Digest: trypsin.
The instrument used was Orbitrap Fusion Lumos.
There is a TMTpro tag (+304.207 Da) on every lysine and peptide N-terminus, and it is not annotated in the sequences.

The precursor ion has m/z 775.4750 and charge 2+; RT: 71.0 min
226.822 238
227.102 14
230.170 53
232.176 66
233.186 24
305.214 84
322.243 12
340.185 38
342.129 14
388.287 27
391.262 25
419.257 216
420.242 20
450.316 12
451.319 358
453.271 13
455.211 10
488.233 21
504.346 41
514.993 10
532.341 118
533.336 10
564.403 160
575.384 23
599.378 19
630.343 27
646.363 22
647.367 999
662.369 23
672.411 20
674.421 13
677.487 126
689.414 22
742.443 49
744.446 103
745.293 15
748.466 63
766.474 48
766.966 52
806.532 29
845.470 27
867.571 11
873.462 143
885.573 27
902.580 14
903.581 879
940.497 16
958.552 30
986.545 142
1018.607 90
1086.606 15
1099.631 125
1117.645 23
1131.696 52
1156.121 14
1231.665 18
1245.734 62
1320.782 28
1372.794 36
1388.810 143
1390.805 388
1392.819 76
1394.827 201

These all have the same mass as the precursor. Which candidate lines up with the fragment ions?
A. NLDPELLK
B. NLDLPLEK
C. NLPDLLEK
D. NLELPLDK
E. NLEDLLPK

A, peptide NLDPELLK. Matched b and y ions stand at 13 for A, 8 for B, 7 for C, 6 for D and 6 for E.

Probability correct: 0.99
Marked peaks: 647.367 is b3, 903.581 is y5, 451.319 is y1, 419.257 is b1, 564.403 is y2, 873.462 is b5, 986.545 is b6, 677.487 is y3, 1099.631 is b7, 532.341 is b2, 1018.607 is y6, 305.214 is cleaved tag, 1131.696 is y7, 766.966 is precursor-NH3²⁺, 766.474 is precursor-H2O²⁺, 504.346 is a2, 340.185 is internal PEL, 958.552 is a6, 806.532 is y4, 845.470 is a5, 885.573 is y5-H2O, 630.343 is b3-NH3, 391.262 is a1, 227.102 is internal PE, 342.129 is internal DPE, 453.271 is internal PELL, 455.211 is internal LDPE